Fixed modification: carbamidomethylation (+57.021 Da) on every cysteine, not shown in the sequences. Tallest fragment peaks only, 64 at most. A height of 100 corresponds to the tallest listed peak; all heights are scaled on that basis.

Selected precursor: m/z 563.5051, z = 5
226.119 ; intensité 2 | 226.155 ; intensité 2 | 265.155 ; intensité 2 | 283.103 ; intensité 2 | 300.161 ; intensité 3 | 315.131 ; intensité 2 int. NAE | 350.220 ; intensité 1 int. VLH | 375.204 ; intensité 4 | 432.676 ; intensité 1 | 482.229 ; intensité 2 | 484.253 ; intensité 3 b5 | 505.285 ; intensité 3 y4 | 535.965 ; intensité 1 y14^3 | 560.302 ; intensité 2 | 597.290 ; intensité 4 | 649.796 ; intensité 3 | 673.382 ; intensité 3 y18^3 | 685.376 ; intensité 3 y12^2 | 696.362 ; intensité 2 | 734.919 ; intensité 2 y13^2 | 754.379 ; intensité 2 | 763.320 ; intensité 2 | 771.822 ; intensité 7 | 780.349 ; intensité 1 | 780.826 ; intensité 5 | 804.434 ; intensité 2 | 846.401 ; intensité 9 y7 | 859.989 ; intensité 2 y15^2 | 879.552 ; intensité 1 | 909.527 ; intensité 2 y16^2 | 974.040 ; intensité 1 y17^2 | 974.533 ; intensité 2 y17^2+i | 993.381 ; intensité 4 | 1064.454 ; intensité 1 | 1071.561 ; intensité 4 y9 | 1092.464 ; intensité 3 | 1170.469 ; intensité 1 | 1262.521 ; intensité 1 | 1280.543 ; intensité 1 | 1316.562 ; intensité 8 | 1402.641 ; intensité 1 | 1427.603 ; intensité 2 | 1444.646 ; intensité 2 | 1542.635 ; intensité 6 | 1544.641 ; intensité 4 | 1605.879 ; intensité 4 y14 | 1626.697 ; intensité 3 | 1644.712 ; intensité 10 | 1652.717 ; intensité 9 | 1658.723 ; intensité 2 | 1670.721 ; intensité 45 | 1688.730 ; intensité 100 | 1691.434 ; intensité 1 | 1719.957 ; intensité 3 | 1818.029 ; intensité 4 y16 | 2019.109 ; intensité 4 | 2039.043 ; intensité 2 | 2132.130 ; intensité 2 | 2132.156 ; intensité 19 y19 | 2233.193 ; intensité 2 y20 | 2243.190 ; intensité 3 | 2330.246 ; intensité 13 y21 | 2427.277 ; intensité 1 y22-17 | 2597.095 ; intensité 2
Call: ALGQNPTNAEVLHVLGKPKPEDMQVK (prob. 99%)
Mods: none
Formula: C123H205N35O38S
Share of listed intensity explained: 23%
Cleavages seen: 13 of 25
Species: Danio rerio
Measured neutral mass: 2812.489 Da

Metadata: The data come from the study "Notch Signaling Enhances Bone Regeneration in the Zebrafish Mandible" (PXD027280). Sample organism: Danio rerio. Recorded for this sample: material: regenerating mandible tissue. Digestion of the proteins employed trypsin. Recorded on Q Exactive HF. These are deconvoluted peaks, so an ion of higher charge, the precursor included, can appear at its 1+ m/z.